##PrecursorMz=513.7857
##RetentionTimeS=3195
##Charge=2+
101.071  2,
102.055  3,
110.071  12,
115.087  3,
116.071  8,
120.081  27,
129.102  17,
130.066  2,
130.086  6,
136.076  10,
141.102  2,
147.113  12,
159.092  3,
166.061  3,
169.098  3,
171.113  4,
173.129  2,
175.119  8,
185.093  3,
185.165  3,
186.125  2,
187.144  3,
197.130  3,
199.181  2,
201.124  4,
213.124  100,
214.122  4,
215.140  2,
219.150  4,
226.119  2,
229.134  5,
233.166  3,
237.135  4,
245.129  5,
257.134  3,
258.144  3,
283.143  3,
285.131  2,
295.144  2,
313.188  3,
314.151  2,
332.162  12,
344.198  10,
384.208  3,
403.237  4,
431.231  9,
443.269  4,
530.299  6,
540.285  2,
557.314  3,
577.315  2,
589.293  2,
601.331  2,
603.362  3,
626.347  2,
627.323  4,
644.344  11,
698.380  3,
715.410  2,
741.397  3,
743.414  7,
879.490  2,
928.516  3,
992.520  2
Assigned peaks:
m/z 116.071: y1 +P
m/z 213.124: y2 +P
m/z 185.093: b2 +SP
m/z 332.162: b3 +F
m/z 431.231: b4 +V
m/z 530.299: b5 +V
m/z 644.344: b6 +N
m/z 743.414: b7 +V
m/z 314.151: b3-H2O
m/z 403.237: a4
m/z 141.102: internal AP-CO
m/z 169.098: internal AP
m/z 171.113: internal VA
m/z 245.129: internal PF
m/z 313.188: internal VVN
m/z 344.198: internal PFV
m/z 443.269: internal PFVV
m/z 557.314: internal PFVVN
m/z 120.081: imm(F)
Putative IDs:
#1 SPFVVNVAPP (99%)
Mods: none
Formula: C49H75N11O13
Error: +2.2 ppm
Explained intensity: 57%
Termini: one end was not made by the enzyme

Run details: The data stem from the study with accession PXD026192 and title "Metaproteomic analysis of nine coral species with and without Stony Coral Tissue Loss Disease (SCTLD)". Sample conditions: organism: Pseudodiploria strigosa; material: coral nubbin (tissue with skeleton). The protease used was trypsin. The mass spectrometer was Orbitrap Fusion Lumos.